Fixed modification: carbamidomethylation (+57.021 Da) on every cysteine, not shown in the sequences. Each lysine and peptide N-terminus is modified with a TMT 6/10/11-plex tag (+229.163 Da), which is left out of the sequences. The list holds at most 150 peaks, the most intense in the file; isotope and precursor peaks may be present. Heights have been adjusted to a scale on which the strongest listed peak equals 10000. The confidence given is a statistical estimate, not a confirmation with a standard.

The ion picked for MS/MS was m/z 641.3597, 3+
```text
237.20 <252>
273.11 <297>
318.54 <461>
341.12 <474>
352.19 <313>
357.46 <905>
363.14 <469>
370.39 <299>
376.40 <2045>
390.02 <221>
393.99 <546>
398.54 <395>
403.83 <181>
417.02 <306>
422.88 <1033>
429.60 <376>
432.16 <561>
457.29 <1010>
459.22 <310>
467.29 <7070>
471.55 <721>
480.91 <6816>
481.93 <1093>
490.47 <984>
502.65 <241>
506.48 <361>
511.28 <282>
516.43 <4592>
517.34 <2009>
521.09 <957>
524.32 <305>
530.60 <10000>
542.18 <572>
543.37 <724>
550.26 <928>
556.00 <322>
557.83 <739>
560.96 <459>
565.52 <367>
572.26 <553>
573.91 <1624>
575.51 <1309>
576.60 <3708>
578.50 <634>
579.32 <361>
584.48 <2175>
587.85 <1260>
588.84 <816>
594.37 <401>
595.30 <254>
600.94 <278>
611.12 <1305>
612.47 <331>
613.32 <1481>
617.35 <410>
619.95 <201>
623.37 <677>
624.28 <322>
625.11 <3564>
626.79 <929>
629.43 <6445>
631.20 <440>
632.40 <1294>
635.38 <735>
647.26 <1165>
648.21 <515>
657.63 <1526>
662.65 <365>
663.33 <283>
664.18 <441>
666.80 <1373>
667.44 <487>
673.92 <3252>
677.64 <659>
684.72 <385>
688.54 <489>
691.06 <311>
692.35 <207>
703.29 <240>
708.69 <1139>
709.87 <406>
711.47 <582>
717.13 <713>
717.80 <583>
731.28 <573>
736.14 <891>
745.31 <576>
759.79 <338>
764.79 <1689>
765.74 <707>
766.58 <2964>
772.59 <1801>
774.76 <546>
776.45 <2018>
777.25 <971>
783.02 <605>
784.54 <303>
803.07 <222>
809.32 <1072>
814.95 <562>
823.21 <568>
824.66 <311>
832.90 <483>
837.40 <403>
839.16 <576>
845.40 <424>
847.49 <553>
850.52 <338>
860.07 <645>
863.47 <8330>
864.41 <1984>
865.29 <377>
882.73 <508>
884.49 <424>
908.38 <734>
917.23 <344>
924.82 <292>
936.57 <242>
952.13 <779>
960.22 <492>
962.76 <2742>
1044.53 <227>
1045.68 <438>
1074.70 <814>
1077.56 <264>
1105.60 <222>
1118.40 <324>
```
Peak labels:
mz,ion
376.40,y1 +K
576.60,y3 +SI
776.45,y5 +EA
863.47,y6 +S
962.76,y7 +V
550.26,y8 2+ +H
629.43,b3 +WNV
766.58,b4 +H
480.91,b6 2+ +GH
573.91,b8 2+ +VS
673.92,b10 2+ +EA
516.43,b12 3+ +SI
708.69,b11-H2O 2+
530.60,b7 2+ or b2
864.41,y6 13C
Interpretation: WNVHGHVSEASIK [99%]
Chemical formula: C81[13C]8H138N22[15N]2O23; Precursor mass error: -0.2 ppm; Intensity explained: 43%; Bond coverage: 8 of 12; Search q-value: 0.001; Protein match: Gamma-tubulin complex component 6 (Tubgcp6, G5E8P0); Taxon: Mus musculus; Measured neutral mass: 1921.057 Da

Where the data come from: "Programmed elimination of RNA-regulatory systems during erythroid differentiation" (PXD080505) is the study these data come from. Species in the dataset: Homo sapiens and Mus musculus. The digest was prepared with trypsin. Method used for fragmentation: CID. Fragment tolerance: 0.5 m/z.